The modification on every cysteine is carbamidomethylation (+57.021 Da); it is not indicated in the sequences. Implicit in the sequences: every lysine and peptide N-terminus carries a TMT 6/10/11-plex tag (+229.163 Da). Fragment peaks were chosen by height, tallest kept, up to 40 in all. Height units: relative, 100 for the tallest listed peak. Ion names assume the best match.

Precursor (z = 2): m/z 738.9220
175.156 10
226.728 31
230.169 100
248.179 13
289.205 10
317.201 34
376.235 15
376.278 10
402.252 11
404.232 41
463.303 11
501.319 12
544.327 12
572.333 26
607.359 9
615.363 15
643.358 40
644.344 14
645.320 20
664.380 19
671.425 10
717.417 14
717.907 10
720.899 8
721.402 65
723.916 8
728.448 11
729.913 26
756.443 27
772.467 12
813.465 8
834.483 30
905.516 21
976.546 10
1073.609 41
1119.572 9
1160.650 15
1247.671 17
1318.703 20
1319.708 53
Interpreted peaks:
376.278 y1
463.303 y2
607.359 y4
664.380 y5
721.402 y6
834.483 y7
905.516 y8
1073.609 y10
1160.650 y11
317.201 b1
404.232 b2
643.358 b5
756.443 b6
813.465 b7
289.205 a1
376.235 a2
615.363 a5
728.448 a6
729.913 p-H2O 2+
230.169 whole tag
Best hit: SSPAALGGGSSK (confidence 99%)
Calculated mass: 1475.8350 Da
Explained intensity: 63%
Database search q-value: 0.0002
Residues whose order the peaks leave open: P3-A4, G9-S10

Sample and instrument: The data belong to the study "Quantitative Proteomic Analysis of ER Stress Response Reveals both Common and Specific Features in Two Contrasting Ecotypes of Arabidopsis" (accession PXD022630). Organism of origin: Arabidopsis thaliana. Experimental condition: material: whole seedlings. Digestion: trypsin. Acquisition: HCD on Q Exactive.